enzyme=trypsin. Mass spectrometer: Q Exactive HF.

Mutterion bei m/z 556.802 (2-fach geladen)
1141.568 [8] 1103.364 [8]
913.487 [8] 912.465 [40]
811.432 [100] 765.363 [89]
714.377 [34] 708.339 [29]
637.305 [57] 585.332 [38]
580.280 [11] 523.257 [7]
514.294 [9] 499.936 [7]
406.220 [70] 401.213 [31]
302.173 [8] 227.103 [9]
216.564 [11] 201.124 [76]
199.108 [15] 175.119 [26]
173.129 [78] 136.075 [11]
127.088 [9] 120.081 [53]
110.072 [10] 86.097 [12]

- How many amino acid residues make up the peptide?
  The peptide has 10 residues.

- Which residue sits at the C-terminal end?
  It is arginine (R).

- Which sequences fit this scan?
  TVTPEALPER
How sure: firm, 99%

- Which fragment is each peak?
  - L/I immonium, 86.097
- a(2), 173.129
- y(1), 175.119
- internal TP, 199.108
- b(2), 201.124
- internal PE, 227.103
- b(3), 302.173
- y(3), 401.213
- y(7)^2, 406.220
- y(4), 514.294
- y(5), 585.332
- y(6), 714.377
- y(7), 811.432
- y(8), 912.465

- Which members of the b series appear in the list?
  b2 and b3.